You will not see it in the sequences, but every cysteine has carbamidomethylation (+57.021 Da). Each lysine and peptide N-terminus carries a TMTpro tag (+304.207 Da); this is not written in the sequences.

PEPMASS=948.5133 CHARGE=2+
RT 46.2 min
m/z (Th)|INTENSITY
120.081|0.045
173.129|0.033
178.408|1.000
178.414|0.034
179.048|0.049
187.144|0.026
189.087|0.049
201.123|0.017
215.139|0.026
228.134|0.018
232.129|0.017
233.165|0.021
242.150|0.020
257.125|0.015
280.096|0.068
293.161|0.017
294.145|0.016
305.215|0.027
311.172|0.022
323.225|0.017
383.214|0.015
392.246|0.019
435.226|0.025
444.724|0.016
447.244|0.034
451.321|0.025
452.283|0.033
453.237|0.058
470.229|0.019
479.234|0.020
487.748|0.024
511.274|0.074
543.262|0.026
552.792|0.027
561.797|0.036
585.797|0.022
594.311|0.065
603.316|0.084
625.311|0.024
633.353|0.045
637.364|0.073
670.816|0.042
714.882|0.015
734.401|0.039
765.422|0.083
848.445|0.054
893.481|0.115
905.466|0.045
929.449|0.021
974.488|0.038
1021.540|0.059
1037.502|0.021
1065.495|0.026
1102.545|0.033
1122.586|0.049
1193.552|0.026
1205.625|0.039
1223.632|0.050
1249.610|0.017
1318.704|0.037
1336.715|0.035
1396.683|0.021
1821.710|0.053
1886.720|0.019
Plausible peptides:
* FGQQQQTTLQVTVN (confidence 99%)
Modified residues: only the fixed ones
Chemical formula: C76[13C]7H135N21[15N]2O27
Calculated mass: 1895.0073 Da
Mass error: +2.5 ppm
Backbone bonds with an ion: 9 of 13
Taxon: Homo sapiens
Termini: one end was not made by the enzyme
Peak annotations:
893.481 b5
765.422 b4
637.364 b3
1021.540 b6
1223.632 b8
1122.586 b7
120.081 immonium F
1205.625 b8-H2O
1318.704 b9-H2O
1336.715 b9
452.283 b1
305.215 whole tag
232.129 y2

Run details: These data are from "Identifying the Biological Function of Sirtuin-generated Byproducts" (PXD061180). The analysed material came from Homo sapiens. Sample details: strain: HCT116; material: cell lysate; extract: soluble fraction after 48-58 °C heat gradient; multiplexed treatments: water control, O-acetyl-ADP-ribose, ADP-ribose, nicotinamide, NAD, AMP (1 mM each). Proteins were proteolysed with trypsin. Instrument: Orbitrap Fusion Lumos (fragmentation by HCD).